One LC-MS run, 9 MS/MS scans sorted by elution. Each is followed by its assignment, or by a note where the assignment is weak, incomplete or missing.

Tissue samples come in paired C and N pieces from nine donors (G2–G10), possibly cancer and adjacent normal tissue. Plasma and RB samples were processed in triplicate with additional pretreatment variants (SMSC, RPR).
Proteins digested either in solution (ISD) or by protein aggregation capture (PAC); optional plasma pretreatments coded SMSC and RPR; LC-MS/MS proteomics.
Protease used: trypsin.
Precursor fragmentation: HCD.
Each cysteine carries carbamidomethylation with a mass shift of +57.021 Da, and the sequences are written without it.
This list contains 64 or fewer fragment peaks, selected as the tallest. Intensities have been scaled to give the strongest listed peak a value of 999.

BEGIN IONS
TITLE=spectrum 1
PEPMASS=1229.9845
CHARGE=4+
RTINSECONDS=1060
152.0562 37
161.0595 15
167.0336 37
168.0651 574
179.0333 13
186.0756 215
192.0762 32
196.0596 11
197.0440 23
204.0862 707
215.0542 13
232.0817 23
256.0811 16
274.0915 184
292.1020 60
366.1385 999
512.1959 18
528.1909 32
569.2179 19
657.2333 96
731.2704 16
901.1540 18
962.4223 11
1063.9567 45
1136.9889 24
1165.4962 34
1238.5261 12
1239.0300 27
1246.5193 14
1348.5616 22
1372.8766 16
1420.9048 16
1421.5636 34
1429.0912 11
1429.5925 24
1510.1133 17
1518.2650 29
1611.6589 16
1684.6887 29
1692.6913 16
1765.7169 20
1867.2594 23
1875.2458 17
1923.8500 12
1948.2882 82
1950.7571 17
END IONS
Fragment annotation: none
Top candidate: not identified

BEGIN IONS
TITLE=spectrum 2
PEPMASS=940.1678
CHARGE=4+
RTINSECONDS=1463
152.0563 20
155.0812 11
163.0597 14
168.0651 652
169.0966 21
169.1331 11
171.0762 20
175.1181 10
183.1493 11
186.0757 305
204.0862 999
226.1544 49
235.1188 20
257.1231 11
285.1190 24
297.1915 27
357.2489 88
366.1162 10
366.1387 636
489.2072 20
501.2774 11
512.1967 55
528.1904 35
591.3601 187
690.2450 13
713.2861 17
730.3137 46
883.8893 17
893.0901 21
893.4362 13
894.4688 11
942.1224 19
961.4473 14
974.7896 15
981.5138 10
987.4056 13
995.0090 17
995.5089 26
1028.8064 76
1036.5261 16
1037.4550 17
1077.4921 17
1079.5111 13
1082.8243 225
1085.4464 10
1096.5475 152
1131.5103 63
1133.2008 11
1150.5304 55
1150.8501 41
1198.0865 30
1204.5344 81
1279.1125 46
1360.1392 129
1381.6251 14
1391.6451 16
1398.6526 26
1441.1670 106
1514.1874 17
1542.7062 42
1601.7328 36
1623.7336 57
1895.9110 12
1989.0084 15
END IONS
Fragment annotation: 357.25 [y3], 591.36 [y5], 894.47 [y8], 169.10 [b2], 297.19 [b3], 981.51 [b9], 1398.65 [b13], 1381.63 [b13-NH3], 168.07 [oxonium HexNAc-2H2O], 186.08 [oxonium HexNAc-H2O], 204.09 [oxonium HexNAc], 366.14 [oxonium HexHexNAc], 512.20 [oxonium HexHexNAcFuc], 528.19 [oxonium Hex2HexNAc], 995.01 [Y0(2+)], 1096.55 [Y1(2+)], 1198.09 [Y2(2+)], 1279.11 [Y3(2+)], 1360.14 [Y4(2+)], 1441.17 [Y5(2+)], 1989.01 [Y0], 226.15 [internal PK], 235.12 [internal PH], 995.51 [Y0(2+) M+1]
Top candidate: APKPVEMVEN[+1768.6395]STDPHPIK - 0.90
Modifications: an N-glycan of composition HexNAc4Hex5Fuc1 on N10
Precursor error: -0.3 ppm
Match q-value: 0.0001

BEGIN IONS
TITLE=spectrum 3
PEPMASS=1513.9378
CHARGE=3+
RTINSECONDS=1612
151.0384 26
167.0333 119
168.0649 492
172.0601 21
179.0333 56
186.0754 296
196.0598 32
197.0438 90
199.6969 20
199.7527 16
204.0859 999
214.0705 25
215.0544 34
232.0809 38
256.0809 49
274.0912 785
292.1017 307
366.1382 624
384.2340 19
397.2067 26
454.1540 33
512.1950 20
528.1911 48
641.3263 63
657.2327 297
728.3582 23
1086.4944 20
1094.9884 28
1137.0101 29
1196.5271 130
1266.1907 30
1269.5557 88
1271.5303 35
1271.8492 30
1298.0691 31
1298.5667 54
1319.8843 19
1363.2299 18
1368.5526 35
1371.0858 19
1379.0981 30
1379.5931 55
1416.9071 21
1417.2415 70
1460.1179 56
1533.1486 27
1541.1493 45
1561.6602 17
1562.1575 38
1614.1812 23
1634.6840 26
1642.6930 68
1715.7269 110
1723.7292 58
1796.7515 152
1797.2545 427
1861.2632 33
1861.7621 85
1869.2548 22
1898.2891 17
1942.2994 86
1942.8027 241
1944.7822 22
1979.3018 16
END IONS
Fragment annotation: 397.21 [y3], 728.36 [y6], 384.23 [b3], 1086.49 [b9], 168.06 [oxonium HexNAc-2H2O], 186.08 [oxonium HexNAc-H2O], 204.09 [oxonium HexNAc], 274.09 [oxonium NeuAc-H2O], 292.10 [oxonium NeuAc], 366.14 [oxonium HexHexNAc], 512.20 [oxonium HexHexNAcFuc], 528.19 [oxonium Hex2HexNAc], 657.23 [oxonium HexHexNAcNeuAc], 1094.99 [Y0(2+)], 1196.53 [Y1(2+)], 1269.56 [Y1+Fuc(2+)], 1298.07 [Y2(2+)], 1371.09 [Y2+Fuc(2+)], 1379.10 [Y3(2+)], 1460.12 [Y4(2+)], 1541.15 [Y5(2+)], 1298.57 [Y2(2+) M+1], 1379.59 [Y3(2+) M+1]
Top candidate: LRNPCTSEQN[+2350.8304]CTSPFSYK - 0.90
Modifications: an N-glycan of composition HexNAc4Hex5Fuc1NeuAc2 on N10
Precursor error: -1.4 ppm
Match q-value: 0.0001

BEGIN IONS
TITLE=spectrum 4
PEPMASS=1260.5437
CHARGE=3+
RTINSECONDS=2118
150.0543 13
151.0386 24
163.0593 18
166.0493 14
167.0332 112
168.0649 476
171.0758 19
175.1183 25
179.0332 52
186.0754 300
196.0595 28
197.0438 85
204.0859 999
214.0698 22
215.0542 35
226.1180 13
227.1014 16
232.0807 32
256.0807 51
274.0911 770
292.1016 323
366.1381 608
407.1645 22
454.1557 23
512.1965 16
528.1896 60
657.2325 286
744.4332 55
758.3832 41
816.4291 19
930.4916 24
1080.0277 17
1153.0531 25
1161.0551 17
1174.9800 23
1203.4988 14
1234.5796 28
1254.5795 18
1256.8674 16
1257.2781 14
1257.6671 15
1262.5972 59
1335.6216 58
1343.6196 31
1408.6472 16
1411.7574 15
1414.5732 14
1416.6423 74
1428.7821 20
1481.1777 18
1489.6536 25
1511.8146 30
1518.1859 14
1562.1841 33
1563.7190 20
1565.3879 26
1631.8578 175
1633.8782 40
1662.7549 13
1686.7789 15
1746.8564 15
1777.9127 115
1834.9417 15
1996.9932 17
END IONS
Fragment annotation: 175.12 [y1], 744.43 [y6], 930.49 [y8], 168.06 [oxonium HexNAc-2H2O], 186.08 [oxonium HexNAc-H2O], 204.09 [oxonium HexNAc], 274.09 [oxonium NeuAc-H2O], 292.10 [oxonium NeuAc], 366.14 [oxonium HexHexNAc], 512.20 [oxonium HexHexNAcFuc], 528.19 [oxonium Hex2HexNAc], 657.23 [oxonium HexHexNAcNeuAc], 816.43 [Y1(2+)], 1080.03 [Y4(2+)], 1161.06 [Y5(2+)], 1428.78 [Y0], 1631.86 [Y1], 1777.91 [Y1+Fuc], 1834.94 [Y2], 1996.99 [Y3]
Top candidate: LN[+2350.8304]ASIADLQSQLR - 0.90
Modifications: an N-glycan of composition HexNAc4Hex5Fuc1NeuAc2 on N2
Precursor error: +1.5 ppm
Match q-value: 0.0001

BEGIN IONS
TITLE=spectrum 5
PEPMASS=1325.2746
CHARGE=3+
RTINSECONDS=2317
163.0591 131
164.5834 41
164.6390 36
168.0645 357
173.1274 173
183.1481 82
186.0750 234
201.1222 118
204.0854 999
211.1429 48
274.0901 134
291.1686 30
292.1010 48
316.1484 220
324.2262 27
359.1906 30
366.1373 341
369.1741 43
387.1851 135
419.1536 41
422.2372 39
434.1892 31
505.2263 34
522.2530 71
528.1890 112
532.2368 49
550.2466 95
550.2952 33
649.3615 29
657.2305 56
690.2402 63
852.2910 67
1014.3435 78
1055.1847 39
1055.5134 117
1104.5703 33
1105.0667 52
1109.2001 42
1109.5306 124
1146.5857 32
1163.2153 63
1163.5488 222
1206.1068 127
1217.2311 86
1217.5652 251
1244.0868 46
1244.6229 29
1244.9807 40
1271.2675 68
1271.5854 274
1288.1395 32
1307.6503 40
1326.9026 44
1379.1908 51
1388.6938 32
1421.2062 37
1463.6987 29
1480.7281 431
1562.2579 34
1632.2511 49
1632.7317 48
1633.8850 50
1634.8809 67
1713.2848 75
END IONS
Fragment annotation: 422.24 [y3], 550.30 [y4], 649.36 [y5], 201.12 [b2], 316.15 [b3], 387.19 [b4], 550.25 [b5], 369.17 [b4-H2O], 532.24 [b5-H2O], 173.13 [a2], 359.19 [a4], 522.25 [a5], 168.06 [oxonium HexNAc-2H2O], 186.08 [oxonium HexNAc-H2O], 204.09 [oxonium HexNAc], 366.14 [oxonium HexHexNAc], 528.19 [oxonium Hex2HexNAc], 1055.18 [Y2(3+)], 1109.20 [Y3(3+)], 1163.22 [Y4(3+)], 1217.23 [Y5(3+)], 1379.19 [Y0(2+)], 1480.73 [Y1(2+)], 183.15 [internal PI-CO], 211.14 [internal PI], 324.23 [internal PIL], 1055.51 [Y2(3+) M+1], 1109.53 [Y3(3+) M+1], 1163.55 [Y4(3+) M+1], 1217.57 [Y5(3+) M+1]
Top candidate: SLDAYPILNQAQALENHTEVQFQK plus an N-glycan near 1216 Da; its composition is open - 0.90

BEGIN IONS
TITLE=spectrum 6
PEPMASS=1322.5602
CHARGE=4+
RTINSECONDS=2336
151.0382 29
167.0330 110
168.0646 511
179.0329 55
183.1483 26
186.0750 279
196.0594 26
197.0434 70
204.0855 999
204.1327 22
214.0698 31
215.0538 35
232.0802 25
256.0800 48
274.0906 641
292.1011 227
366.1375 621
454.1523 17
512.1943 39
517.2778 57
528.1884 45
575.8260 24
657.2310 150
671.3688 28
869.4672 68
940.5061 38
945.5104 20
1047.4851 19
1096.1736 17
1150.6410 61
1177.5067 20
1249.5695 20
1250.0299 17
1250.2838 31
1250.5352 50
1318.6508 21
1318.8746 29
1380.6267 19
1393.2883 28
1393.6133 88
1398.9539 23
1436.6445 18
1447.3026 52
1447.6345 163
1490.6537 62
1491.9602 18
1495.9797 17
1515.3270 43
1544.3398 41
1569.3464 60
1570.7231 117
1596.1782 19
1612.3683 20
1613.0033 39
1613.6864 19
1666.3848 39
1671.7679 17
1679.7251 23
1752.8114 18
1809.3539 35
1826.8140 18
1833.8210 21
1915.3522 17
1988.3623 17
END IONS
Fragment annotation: none
Top candidate: no reliable match

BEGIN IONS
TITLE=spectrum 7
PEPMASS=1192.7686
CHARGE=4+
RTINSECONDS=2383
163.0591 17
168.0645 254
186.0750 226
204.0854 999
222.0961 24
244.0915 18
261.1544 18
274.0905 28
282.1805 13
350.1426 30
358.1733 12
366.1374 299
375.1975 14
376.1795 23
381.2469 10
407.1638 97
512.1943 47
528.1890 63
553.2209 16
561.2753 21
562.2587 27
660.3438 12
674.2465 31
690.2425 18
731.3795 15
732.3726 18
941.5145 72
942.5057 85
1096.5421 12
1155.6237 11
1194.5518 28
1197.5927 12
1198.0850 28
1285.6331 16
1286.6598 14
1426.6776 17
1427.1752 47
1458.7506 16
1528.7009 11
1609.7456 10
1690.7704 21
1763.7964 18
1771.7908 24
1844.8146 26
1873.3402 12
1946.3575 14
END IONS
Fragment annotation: none
Top candidate: not identified

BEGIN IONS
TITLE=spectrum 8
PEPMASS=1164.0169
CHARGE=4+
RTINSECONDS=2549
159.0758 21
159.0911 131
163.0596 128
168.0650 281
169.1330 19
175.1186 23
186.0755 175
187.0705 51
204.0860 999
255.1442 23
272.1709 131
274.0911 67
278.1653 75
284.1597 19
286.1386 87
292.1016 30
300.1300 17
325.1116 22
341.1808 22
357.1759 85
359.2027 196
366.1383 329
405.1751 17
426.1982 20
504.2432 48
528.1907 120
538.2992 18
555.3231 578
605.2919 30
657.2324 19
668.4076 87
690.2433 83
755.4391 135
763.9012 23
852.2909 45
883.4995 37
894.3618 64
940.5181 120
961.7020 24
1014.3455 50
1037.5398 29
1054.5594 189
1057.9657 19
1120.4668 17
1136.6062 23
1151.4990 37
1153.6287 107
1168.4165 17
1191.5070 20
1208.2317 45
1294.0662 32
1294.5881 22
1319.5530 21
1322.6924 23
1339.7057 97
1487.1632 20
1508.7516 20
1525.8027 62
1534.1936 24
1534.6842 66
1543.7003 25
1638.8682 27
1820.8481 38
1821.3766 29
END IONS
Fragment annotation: none
Top candidate: unassigned

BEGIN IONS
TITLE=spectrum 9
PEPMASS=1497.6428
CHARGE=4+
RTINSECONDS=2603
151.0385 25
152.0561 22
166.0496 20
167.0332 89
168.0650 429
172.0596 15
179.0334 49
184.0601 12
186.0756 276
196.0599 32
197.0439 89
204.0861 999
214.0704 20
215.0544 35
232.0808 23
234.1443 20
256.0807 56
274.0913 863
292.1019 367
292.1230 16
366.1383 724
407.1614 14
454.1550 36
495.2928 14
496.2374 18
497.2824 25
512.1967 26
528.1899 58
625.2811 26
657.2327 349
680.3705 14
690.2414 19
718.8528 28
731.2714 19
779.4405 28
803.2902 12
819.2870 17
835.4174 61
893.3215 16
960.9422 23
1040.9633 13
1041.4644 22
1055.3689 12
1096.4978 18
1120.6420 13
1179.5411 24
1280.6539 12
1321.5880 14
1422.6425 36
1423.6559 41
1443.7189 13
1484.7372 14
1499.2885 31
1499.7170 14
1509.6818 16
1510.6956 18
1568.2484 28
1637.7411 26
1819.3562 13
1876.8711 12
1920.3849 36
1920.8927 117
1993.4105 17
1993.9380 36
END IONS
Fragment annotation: 234.14 [y2], 496.24 [y4], 625.28 [y5], 835.42 [y7], 1096.50 [y9], 1422.64 [y12], 1509.68 [y13], 1637.74 [y15], 1920.89 [y17], 960.94 [y17(2+)], 1040.96 [y18(2+)], 1568.25 [y29(2+)], 1280.65 [b14], 1443.72 [b15], 168.07 [oxonium HexNAc-2H2O], 186.08 [oxonium HexNAc-H2O], 204.09 [oxonium HexNAc], 274.09 [oxonium NeuAc-H2O], 292.10 [oxonium NeuAc], 366.14 [oxonium HexHexNAc], 512.20 [oxonium HexHexNAcFuc], 528.19 [oxonium Hex2HexNAc], 657.23 [oxonium HexHexNAcNeuAc], 1920.38 [Y1(2+)], 1993.41 [Y1+Fuc(2+)], 495.29 [internal PGVLQ], 1041.46 [y18(2+) M+1], 1423.66 [y12 M+1], 1510.70 [y13 M+1]
Top candidate: AN[+2350.8304]TSQPGVLQGGAVYLCPWGASPTQCTPIEFDSK - 0.90
Modifications: an N-glycan of composition HexNAc4Hex5Fuc1NeuAc2 on N2
Precursor error: +1.5 ppm
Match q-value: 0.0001